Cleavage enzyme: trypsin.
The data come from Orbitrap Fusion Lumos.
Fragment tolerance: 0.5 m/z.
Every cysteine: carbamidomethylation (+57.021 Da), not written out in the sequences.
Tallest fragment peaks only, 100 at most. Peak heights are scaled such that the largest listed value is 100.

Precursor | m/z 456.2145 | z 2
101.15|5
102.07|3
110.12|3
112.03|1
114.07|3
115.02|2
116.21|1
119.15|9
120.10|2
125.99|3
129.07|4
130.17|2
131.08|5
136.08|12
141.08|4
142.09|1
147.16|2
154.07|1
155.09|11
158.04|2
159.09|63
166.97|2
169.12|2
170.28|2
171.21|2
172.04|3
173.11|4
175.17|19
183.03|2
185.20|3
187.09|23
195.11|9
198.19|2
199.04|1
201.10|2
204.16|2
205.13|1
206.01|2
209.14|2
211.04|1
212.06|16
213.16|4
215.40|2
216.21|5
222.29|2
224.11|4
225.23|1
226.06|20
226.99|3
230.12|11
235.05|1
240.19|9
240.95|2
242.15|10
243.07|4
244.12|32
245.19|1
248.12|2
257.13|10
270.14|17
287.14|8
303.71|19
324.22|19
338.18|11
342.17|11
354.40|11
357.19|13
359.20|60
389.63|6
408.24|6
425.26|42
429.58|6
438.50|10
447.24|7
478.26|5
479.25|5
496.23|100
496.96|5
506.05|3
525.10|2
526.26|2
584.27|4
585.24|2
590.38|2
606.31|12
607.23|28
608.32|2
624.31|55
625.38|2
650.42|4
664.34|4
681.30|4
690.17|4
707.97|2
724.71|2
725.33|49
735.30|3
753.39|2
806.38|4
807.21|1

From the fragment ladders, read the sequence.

The precursor appears at m/z 456.2145 with charge 2+; its neutral mass is 910.414 Da.

The y ions, taken from the C-terminus, build up from water plus a proton (19.018):
y1 175.17: +156.15 = R
y2 338.18: +163.01 = Y
y3 425.26: +87.08 = S
y4 496.23: +70.97 = A
y5 624.31: +128.08 = K/Q
y6 725.33: +101.02 = T
Difference between MH+ and the last y ion: 186.09 = a gap that could be W, or A + D, or E + G, or S + V

Partial sequence: <gap 186.09>T(K/Q)ASYR.

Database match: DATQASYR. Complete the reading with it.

Gap 186.09 -> DA (186.064)
The whole peptide comes to 910.414 Da, against 910.414 measured.

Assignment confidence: 0.99
Peak identities: 175.17: y1, 338.18: y2, 425.26: y3, 496.23: y4, 624.31: y5, 725.33: y6, 187.09: b2, 158.04: y1-NH3, 408.24: y3-NH3, 478.26: y4-H2O, 479.25: y4-NH3, 606.31: y5-H2O, 607.23: y5-NH3, 270.14: b3-H2O, 159.09: a2, 136.08: Y immonium, 608.32: y5-NH3 13C, 625.38: y5 13C